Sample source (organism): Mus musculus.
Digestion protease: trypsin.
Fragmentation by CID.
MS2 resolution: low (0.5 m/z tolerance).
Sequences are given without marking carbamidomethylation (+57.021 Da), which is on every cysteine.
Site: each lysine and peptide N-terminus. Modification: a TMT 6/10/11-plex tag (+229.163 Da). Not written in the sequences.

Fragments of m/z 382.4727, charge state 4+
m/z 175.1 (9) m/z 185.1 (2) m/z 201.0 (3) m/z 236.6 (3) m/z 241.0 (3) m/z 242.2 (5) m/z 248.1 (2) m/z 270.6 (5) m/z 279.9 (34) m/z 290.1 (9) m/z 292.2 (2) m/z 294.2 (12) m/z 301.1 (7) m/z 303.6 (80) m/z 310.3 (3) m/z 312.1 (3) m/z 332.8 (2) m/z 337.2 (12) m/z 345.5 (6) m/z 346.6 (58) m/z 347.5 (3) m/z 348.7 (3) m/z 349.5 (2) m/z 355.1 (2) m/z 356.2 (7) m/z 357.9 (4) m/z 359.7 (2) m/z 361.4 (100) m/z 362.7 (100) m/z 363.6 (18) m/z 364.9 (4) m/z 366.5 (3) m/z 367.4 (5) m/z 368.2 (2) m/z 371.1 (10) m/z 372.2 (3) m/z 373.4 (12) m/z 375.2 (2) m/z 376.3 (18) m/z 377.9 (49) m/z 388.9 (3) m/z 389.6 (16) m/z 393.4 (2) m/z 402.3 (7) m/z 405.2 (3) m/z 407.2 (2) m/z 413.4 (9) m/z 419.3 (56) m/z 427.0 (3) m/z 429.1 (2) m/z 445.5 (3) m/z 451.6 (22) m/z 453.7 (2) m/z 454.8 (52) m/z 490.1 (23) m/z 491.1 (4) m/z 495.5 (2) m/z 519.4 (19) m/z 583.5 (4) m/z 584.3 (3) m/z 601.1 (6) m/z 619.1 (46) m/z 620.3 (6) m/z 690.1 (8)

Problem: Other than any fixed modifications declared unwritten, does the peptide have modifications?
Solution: No reportable modification.

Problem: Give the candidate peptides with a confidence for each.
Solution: KHIAEEADR
Reliability: very strong

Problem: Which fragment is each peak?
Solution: 175.1 -> y1, 290.1 -> y2, 294.2 -> b1++, 303.6 -> b4+++, 346.6 -> b5+++, 361.4 -> y3, 362.7 -> b2++, 377.9 -> prec-H2O++++, 389.6 -> b6+++, 413.4 -> b7+++, 419.3 -> b3++, 451.6 -> b8+++, 454.8 -> b4++, 490.1 -> y4, 491.1 -> y4 isotope, 519.4 -> b5++, 619.1 -> y5, 620.3 -> y5 isotope, 690.1 -> y6

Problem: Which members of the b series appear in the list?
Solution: b1, b2, b3, b4, b5, b6, b7 and b8.

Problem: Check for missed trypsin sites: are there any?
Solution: Missed cleavage count: 1; located after K1.

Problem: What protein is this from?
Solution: Tropomyosin alpha-3 chain (Tpm3, P21107), residues 153 to 161 (other genes whose proteins hold it: 1).

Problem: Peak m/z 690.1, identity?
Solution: What appears at m/z 690.1 is y6, namely the last 6 residues (AEEADR), charge 1+.